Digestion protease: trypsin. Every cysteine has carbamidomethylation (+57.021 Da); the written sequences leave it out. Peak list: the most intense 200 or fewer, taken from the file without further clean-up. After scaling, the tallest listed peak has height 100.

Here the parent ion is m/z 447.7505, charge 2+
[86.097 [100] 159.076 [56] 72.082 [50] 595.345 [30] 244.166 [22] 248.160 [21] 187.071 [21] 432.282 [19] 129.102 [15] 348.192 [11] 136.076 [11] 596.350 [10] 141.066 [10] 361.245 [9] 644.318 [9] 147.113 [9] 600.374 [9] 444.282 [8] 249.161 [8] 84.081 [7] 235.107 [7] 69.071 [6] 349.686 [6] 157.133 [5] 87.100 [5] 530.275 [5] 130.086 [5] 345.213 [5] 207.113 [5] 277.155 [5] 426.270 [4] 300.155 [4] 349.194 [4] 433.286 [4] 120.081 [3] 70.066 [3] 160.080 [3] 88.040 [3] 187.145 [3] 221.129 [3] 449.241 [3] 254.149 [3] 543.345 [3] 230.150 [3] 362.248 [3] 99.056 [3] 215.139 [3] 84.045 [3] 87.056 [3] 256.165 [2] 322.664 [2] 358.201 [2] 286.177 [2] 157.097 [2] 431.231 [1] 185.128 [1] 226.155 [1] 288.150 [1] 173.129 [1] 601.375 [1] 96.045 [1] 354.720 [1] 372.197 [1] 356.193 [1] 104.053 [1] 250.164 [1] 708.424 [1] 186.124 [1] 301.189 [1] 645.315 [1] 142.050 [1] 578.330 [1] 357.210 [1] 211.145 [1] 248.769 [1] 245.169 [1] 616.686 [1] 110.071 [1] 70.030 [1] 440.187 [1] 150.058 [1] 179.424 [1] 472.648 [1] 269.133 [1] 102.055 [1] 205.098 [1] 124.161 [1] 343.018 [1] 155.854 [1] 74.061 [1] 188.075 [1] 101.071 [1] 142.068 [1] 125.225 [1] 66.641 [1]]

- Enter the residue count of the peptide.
  Residues: 8.

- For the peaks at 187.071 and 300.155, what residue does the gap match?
  Gap: 113.084 | Match: leucine or isoleucine (L/I) | Residue mass: 113.084

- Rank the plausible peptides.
  DAIYALTK
Reliability: 99%
Alternatives: none found

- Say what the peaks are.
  {"147.113": "y1 +K", "248.160": "y2 +T", "361.245": "y3 +L", "432.282": "y4 +A", "595.345": "y5 +Y", "708.424": "y6 +I", "354.720": "y6++", "187.071": "b2 +DA", "300.155": "b3 +I", "129.102": "y1-H2O", "130.086": "y1-NH3", "230.150": "y2-H2O", "88.040": "a1", "159.076": "a2", "157.133": "internal AI-CO", "185.128": "internal AI", "187.145": "internal LT-CO", "207.113": "internal YA-CO", "215.139": "internal LT", "235.107": "internal YA", "249.161": "internal IY-CO", "277.155": "internal IY", "286.177": "internal ALT", "348.192": "internal AIY", "449.241": "internal YALT", "74.061": "immonium T", "84.081": "immonium K-NH3", "86.097": "immonium L/I", "136.076": "immonium Y", "87.100": "immonium L/I isotope", "160.080": "a2 isotope", "188.075": "b2 isotope", "250.164": "internal IY-CO isotope", "349.194": "internal AIY isotope", "362.248": "y3 isotope", "433.286": "y4 isotope", "596.350": "y5 isotope"}
Looks chimeric with: MRLENVGVVTPK (3+, m/z 448.26): y2 244.166, b2 288.150, y3 345.213, y4 444.282, b4 530.275, y6 600.374, b5 644.318